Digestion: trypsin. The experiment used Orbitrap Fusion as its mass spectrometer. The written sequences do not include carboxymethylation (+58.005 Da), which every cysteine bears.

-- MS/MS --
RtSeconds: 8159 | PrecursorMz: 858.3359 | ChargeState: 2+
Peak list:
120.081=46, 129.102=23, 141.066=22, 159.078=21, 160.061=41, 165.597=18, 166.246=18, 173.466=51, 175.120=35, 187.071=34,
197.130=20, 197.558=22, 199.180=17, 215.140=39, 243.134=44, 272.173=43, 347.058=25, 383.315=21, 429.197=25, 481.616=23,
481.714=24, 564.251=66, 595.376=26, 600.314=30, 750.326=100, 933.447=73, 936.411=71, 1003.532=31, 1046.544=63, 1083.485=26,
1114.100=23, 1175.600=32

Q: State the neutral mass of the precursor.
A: The calculation (m/z − 1.00728) × 2 returns 1714.657 Da.

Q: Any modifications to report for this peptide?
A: No, nothing to report.

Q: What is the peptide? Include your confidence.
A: GESEDDFWWCIDR - 0.99

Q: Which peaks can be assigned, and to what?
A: y5 = 750.326 | y6 = 936.411 | y4 = 564.251 | imm(F) = 120.081 | y1 = 175.120 | b2 = 187.071 | y7 = 1083.485 | a2 = 159.078

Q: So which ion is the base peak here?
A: Identity of m/z 750.326: y5 - the last 5 residues (WCIDR), charge 1+.

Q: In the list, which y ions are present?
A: y1, y4, y5, y6 and y7.

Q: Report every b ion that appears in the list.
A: b2.

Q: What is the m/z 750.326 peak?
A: The annotation at m/z 750.326 is y5, which stands for the last 5 residues (WCIDR), charge 1+.